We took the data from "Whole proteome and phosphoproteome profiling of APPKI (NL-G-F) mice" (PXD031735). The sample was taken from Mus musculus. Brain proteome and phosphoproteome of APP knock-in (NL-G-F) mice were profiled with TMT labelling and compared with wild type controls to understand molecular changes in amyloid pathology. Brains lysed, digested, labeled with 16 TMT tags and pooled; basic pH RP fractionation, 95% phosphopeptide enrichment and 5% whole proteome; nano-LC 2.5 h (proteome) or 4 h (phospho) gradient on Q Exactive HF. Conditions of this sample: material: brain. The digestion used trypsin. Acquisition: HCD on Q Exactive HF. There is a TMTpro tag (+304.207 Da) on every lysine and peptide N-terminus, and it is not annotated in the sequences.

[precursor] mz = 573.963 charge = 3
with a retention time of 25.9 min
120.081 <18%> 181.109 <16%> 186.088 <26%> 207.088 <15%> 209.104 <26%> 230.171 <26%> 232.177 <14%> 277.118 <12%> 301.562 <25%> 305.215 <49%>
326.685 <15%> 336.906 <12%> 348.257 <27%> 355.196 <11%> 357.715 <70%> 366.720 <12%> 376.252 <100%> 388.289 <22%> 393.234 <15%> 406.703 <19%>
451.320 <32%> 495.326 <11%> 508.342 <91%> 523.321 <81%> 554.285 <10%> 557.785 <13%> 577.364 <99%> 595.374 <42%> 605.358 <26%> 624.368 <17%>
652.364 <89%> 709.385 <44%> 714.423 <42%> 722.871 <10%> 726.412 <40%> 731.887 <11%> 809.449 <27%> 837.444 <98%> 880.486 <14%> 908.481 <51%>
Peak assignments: imm. F (120.081); int. AH-CO (181.109); int. GQ (186.088); int. AH (209.104); int. FE (277.118); tag ion (305.215); a1 (348.257); y4-H3PO4^2 (357.715); b1 (376.252); y5-H3PO4^2 (393.234); y4^2 (406.703); y1 (451.320); a2 (495.326); y2 (508.342); b2 (523.321); b8-H3PO4^2 (557.785); y3-H3PO4 (577.364); a3 (624.368); b3 (652.364); b4 (709.385); y4-H3PO4 (714.423); a5 (809.449); b5 (837.444); a6 (880.486); b6 (908.481)
Assignment: AFEGQAHS[Phospho]GK (confident, 99%)
Mods: phosphorylation on S8
Formula: C60[13C]14H117N16[15N]4O24P
Theoretical neutral mass: 1718.8638 Da
Explained intensity: 79%
Bonds covered: 8 of 9
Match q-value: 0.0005
From protein: Solute carrier family 2, facilitated glucose transporter member 3 (Slc2a3, P32037)
Location: 464-473
Protein's organism: Mus musculus
Neutral mass: 1718.867 Da
Order not shown by the fragments: H7-S8